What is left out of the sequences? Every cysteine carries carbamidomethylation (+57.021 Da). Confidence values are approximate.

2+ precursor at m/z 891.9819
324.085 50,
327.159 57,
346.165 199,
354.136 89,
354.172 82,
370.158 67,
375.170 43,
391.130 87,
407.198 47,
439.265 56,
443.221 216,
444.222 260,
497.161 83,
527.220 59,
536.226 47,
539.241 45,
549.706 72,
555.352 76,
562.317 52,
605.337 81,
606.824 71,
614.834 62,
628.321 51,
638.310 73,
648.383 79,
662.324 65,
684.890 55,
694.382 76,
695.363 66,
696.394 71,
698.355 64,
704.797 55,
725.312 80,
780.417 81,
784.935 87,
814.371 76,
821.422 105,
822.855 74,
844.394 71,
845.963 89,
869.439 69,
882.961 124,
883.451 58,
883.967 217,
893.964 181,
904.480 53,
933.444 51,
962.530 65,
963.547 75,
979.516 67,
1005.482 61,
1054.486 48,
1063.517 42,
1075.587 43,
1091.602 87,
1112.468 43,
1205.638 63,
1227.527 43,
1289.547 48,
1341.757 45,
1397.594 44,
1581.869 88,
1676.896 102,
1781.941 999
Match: QSHILNQVGIHIPQQA 0.60
Assignments:
  346.165 y3
  443.221 y4
  605.337 b11-H2O²⁺
  821.422 b7
  962.530 y9
  1676.896 b15-NH3

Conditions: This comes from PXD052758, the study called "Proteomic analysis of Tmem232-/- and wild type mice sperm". The specimen is from Mus musculus. Recorded for this sample: material: sperm from caudal epididymis; time: 8 weeks old; multiplexed genotypes: Tmem232 knockout and wild type. Cleaved with trypsin. Instrument of acquisition: timsTOF Pro. The software merged each recognised isotope cluster into one peak at charge 1.